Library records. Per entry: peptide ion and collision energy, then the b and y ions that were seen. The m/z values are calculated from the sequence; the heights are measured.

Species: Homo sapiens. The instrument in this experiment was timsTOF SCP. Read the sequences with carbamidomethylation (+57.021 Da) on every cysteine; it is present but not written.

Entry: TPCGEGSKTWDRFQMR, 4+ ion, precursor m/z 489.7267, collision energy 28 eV
306.159 13 y2
416.160 18 b4
426.711 19 y6^2
434.218 34 y3
519.751 35 y7^2
570.274 100 y8^2
581.286 15 y4
634.322 23 y9^2
677.838 23 y10^2
706.349 31 y11^2
737.388 13 y5
770.870 11 y12^2
799.381 14 y13^2
817.351 17 b8
879.396 40 y14^2
918.399 14 b9

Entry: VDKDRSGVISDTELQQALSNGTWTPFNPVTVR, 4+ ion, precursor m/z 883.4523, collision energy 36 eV
274.187 47 y2
286.182 44 y5^2
343.203 39 y6^2
375.235 21 y3
465.264 57 y8^2
474.303 26 y4
485.769 50 b9^2
515.788 43 y9^2
529.285 47 b10^2
571.356 100 y5
586.799 29 b11^2
608.827 39 y10^2
614.326 42 b5
637.323 29 b12^2
685.399 40 y6
687.862 23 y12^2
701.358 21 b6
701.844 52 b13^2
758.379 22 b7
758.386 48 b14^2
788.399 26 y14^2
822.415 37 b15^2
832.468 58 y7
857.448 10 b8
880.460 39 y16^2
886.445 41 b16^2
921.963 26 b17^2
929.520 91 y8
970.532 30 b9
978.505 28 b18^2
1022.021 42 b19^2
1030.568 31 y9
1065.061 27 y19^2
1158.077 21 b22^2
1216.647 24 y10
1237.619 39 y22^2
1251.117 39 b23^2
1273.638 6 b12
1301.641 25 b24^2

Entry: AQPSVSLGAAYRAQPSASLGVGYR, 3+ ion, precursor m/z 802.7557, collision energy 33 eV
297.156 44 b3
384.188 70 b4
395.204 51 y3
483.256 51 b5
494.272 100 y4
503.769 97 y10^2
551.294 43 y5
570.288 44 b6
601.320 99 b12^2
681.368 20 y13^2
700.868 67 b14^2
762.900 22 y14^2
792.910 58 b16^2
798.418 58 y15^2
833.937 57 y16^2
862.447 75 y17^2
918.989 74 y18^2
962.505 62 y19^2
1006.532 29 y10
1012.040 62 y20^2
1104.082 92 y22^2

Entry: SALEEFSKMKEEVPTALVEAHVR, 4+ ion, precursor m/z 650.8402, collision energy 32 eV
272.160 86 b3
274.187 35 y2
355.701 52 y6^2
401.203 33 b4
411.246 47 y3
412.243 70 y7^2
447.761 44 y8^2
482.283 47 y4
512.244 33 b9^2
530.246 34 b5
546.812 90 y10^2
576.292 20 b10^2
596.346 20 y11^2
611.326 100 y5
640.813 35 b11^2
710.394 78 y6
754.869 39 b13^2
764.346 18 b7
823.478 32 y7
889.438 59 b16^2
894.516 43 y8
995.563 43 y9
1092.616 29 y10
1191.684 24 y11

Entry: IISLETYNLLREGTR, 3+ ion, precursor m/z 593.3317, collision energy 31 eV
227.175 8 b2
276.167 27 y2
314.207 16 b3
561.307 16 y9^2
611.831 26 y10^2
618.332 16 y5
658.882 36 b11^2
676.352 33 y11^2
731.416 16 y6
732.894 28 y12^2
776.410 100 y13^2
832.952 21 y14^2
958.543 25 y8

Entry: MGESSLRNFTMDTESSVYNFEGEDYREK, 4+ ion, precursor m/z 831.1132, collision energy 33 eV
318.112 63 b3
420.198 100 y6^2
432.257 67 y3
438.206 50 b8^2
511.740 54 b9^2
513.230 28 y8^2
562.264 70 b10^2
595.320 16 y4
627.784 36 b11^2
710.347 44 y5
725.318 59 y11^2
735.821 34 b13^2
800.343 44 b14^2
818.368 57 y13^2
861.884 63 y14^2
896.411 42 y7
976.929 55 y16^2
1018.440 47 b18^2
1025.453 46 y8
1099.963 50 y18^2
1123.520 64 b10

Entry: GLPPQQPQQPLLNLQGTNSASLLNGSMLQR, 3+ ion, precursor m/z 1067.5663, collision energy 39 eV
303.178 59 y2
416.262 61 y3
493.277 22 b5
547.302 40 y4
621.336 74 b6
634.334 55 y5
691.356 78 y6
746.383 8 y14^2
774.894 57 y15^2
805.398 100 y7
838.923 81 y16^2
846.447 47 b8
895.465 48 y17^2
918.483 9 y8
974.505 9 b9
1031.567 26 y9
1118.599 34 y10
1184.642 22 b11
1189.636 42 y11
1297.726 47 b12

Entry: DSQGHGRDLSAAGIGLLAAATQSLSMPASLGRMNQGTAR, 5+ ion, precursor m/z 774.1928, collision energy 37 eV
331.125 12 b3
347.204 22 y3
388.146 13 b4
404.225 28 y4
427.181 28 b8^2
483.723 21 b9^2
525.205 8 b5
527.239 45 b10^2
532.284 5 y5
562.758 31 b11^2
582.227 16 b6
595.807 21 y11^2
598.276 19 b12^2
626.787 57 b13^2
631.325 7 y12^2
679.852 75 y13^2
683.329 24 b14^2
711.840 100 b15^2
745.372 48 y14^2
768.382 43 b16^2
777.367 14 y7
788.888 41 y15^2
824.924 61 b17^2
845.430 33 y16^2
853.355 13 b8
860.442 28 b18^2
888.946 44 y17^2
895.961 30 b19^2
952.975 19 y18^2
966.439 14 b9
990.490 14 y9
1003.499 17 y19^2
1039.017 5 y20^2
1089.549 6 b23^2
1252.567 8 b13
1358.696 7 y13

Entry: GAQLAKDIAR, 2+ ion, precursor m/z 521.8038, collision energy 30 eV
257.124 45 b3
359.240 50 y3
370.208 45 b4
441.246 45 b5
474.267 74 y4
602.362 100 y5
673.399 76 y6
786.483 35 y7